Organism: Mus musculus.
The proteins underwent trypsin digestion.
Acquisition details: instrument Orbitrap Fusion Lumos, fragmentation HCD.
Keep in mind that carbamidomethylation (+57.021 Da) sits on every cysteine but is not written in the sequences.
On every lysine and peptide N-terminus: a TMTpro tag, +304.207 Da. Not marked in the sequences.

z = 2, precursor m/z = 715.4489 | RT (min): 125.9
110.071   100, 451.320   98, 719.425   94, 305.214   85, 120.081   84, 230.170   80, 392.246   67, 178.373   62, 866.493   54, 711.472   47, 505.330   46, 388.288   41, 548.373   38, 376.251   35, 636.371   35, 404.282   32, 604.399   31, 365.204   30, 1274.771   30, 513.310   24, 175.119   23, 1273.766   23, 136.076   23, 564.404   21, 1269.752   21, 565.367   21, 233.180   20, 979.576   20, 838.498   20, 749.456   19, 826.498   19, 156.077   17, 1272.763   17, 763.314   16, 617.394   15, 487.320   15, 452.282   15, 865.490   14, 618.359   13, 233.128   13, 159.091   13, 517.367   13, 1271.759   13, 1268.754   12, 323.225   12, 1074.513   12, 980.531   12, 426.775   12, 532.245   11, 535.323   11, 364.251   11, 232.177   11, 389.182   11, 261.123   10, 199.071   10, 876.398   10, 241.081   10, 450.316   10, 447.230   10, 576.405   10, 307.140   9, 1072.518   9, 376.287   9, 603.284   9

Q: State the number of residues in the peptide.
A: 7 amino acid residues.

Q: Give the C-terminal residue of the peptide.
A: The residue is lysine (K).

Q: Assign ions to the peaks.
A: 451.32 = y1, 719.43 = b4, 305.21 = whole tag, 120.08 = imm F, 392.25 = b1, 866.49 = b5, 711.47 = y3, 505.33 = b2, 604.40 = b3, 564.40 = y2, 979.58 = b6, 838.50 = a5, 826.50 = y4, 487.32 = b2-H2O, 364.25 = a1, 576.41 = a3

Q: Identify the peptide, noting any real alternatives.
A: SIVDFIK
Estimated confidence: fairly high